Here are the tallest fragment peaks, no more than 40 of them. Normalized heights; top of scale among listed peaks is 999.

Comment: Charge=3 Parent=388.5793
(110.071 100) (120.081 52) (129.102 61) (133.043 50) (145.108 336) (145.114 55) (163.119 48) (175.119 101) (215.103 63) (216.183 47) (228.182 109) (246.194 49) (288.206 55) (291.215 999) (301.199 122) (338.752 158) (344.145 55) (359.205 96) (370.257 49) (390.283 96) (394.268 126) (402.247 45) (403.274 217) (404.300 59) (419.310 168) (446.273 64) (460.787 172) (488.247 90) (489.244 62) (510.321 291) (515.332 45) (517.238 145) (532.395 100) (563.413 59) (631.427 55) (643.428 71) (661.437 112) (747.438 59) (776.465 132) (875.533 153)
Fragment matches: 291.215 = y1 | 446.273 = b3 | 402.247 = y2-NH3 | 145.108 = cleaved tag
Rank 1: (+144.10)-SLTLVSQK(+144.10) (fairly high)
Modifications: an iTRAQ 4-plex tag on the N-terminus and an iTRAQ 4-plex tag on K8; Chemical formula: C46[13C]6H94N12[15N]2O15; Share of listed intensity explained: 29%; Bonds covered: 2 of 7; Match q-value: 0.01; Organism: Mus musculus; Residues whose order the peaks leave open: S1-T3, L4-Q7

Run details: The sample derives from Mus musculus. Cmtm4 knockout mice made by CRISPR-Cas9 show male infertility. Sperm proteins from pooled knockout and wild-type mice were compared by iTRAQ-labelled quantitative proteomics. Sample conditions: material: sperm; itraq mix: Cmtm4 knockout and wild type. Proteins were digested with trypsin. Spectra were acquired on Q Exactive.